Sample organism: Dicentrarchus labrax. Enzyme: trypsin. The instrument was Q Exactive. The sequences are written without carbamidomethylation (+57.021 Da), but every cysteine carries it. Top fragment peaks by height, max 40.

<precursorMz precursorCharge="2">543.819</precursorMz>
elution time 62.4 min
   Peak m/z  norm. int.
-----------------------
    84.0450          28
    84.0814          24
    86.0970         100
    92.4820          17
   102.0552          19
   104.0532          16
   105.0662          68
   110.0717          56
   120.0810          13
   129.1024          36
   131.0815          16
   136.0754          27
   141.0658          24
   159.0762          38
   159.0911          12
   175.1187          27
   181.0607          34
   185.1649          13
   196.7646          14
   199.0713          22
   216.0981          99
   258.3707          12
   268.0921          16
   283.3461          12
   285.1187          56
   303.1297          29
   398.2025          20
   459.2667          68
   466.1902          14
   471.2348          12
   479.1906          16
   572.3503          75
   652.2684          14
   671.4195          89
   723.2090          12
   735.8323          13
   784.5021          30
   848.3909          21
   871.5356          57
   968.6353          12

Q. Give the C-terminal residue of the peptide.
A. Arginine [R].

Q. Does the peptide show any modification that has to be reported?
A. No.

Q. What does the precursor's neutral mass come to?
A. It is 1085.623 Da, since (m/z − 1.00728) × 2 gives that value.

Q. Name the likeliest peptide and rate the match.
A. SQSIVLGLNR (prob. 0.99)

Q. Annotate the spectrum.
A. 84.0450: imm Q-NH3, 86.0970: imm L/I, 175.1187: y1, 199.0713: b2-NH3, 216.0981: b2, 285.1187: b3-H2O, 303.1297: b3, 398.2025: b4-H2O, 459.2667: y4, 572.3503: y5, 671.4195: y6, 784.5021: y7, 871.5356: y8

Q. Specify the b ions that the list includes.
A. b2 and b3.

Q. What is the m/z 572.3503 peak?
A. The peak at m/z 572.3503 is the ion y5, which here means the last 5 residues (LGLNR), charge 1+.